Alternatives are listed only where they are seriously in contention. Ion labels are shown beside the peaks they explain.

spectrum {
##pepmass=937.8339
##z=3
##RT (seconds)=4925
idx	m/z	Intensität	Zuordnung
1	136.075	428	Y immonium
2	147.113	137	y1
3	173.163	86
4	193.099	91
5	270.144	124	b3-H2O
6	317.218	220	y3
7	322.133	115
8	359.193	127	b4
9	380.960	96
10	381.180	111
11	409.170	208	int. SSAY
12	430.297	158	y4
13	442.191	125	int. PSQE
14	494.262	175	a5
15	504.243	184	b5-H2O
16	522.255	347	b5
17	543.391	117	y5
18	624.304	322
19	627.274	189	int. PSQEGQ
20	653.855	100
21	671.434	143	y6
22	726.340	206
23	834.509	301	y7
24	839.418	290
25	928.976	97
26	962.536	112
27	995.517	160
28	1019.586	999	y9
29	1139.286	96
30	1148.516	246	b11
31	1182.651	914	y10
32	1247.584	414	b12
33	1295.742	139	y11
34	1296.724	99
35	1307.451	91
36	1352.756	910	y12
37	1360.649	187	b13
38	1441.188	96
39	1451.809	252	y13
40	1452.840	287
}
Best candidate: ISSAYPSQEGQVLVGIYGQYQLLGIK
Est. probability: 0.99
Alternatives: none in contention
Mass error: -2.0 ppm
Backbone bonds with an ion: 15 of 25
Source protein: Pancreatic adenocarcinoma up-regulated factor (ZG16B, Q96DA0)
Protein's organism: Homo sapiens
Neutral mass: 2810.480 Da

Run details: The sample material stems from Homo sapiens. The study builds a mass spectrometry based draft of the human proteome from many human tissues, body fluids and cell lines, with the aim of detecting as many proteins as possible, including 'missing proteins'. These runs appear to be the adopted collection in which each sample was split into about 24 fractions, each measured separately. The technique used to fragment the peptides was HCD.